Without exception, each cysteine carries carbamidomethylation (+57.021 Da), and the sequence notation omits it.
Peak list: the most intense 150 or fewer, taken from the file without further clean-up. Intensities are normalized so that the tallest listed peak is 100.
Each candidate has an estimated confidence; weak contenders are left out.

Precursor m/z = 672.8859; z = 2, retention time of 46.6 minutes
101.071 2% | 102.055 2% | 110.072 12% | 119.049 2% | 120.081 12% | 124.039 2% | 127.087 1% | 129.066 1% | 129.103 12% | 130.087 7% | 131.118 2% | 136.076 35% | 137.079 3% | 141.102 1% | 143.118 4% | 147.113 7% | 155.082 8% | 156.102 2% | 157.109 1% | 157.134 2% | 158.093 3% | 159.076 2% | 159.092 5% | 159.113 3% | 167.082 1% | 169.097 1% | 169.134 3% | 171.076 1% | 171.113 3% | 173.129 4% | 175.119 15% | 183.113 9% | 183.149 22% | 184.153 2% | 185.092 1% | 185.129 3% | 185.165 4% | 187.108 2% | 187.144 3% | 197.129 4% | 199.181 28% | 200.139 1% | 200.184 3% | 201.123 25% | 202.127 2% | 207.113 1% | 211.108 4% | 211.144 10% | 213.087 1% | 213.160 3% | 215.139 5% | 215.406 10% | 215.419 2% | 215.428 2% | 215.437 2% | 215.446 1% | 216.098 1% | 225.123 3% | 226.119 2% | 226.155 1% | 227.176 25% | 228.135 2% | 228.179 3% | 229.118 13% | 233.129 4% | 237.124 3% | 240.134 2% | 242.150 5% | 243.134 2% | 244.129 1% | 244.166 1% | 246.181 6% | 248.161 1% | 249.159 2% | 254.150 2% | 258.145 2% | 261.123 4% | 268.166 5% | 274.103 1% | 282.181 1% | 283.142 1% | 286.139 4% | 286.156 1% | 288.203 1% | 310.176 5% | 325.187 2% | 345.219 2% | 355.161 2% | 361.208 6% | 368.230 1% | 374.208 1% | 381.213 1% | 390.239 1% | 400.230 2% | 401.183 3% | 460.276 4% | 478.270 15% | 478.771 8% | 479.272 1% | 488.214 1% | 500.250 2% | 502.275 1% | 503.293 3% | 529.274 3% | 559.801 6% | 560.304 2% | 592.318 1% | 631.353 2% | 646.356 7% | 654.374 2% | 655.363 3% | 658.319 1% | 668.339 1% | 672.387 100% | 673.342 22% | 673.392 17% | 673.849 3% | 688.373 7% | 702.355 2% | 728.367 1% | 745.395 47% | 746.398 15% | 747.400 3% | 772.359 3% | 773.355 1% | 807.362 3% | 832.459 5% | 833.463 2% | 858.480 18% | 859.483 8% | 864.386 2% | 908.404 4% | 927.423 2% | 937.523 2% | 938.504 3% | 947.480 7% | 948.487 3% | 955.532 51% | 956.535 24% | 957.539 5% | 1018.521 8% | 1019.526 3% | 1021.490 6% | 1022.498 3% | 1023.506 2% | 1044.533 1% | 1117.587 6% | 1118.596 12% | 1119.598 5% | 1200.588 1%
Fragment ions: 101.071 imm. Q, 136.076 imm. Y, 137.079 imm. Y isotope, 143.118 LG-CO internal, 157.109 y1-H2O, 158.093 y1-NH3, 171.113 LG internal, 175.119 y1, 183.149 PL-CO internal, 184.153 PL-CO internal isotope, 199.181 a2, 200.139 NL-CO internal, 200.184 a2 isotope, 211.144 PL internal, 216.098 TN internal, 227.176 b2, 228.135 NL internal, 228.179 b2 isotope, 233.129 YP-CO internal, 261.123 YP internal, 268.166 PLG internal, 288.203 y2, 325.187 PLGG internal, 374.208 LYP internal, 390.239 b3, 478.270 y9++, 478.771 y9++ isotope, 479.272 y9++ 2nd isotope, 503.293 y4, 559.801 y10++, 560.304 y10++ isotope, 631.353 y5, 688.373 y6, 728.367 y7-NH3, 745.395 y7, 746.398 y7 isotope, 747.400 y7 2nd isotope, 858.480 y8, 859.483 y8 isotope, 937.523 y9-H2O, 938.504 y9-NH3, 955.532 y9, 956.535 y9 isotope, 957.539 y9 2nd isotope, 1118.596 y10, 1119.598 y10 isotope
Best candidate: LLYPLGGQTNLR
Probability: 0.99
Could also be: none
Modifications: none; Error: +0.8 ppm; Bonds covered: 9 of 11; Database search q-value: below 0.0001; From protein: Nucleoporin NUP188 (NUP188, Q5SRE5); Residues: 501-512; Species: Homo sapiens; Neutral mass: 1343.757 Da
Probably mixed in: EVVADSVWVDVK, 2+, precursor 673.35. Ions: 147.113 y1, 229.118 b2, 246.181 y2, 361.208 y3, 460.276 y4, 646.356 y5, 832.459 y7, 947.480 y8, 1018.521 y9, 1117.587 y10

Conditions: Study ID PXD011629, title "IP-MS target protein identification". Conditions of this sample: material: SDS-PAGE gel band of immunoprecipitate; treatment: immunoprecipitation with monoclonal antibody; extract: antibody pull-down, in-gel digest. The protein sample was treated with trypsin for digestion. Spectra were acquired by HCD fragmentation.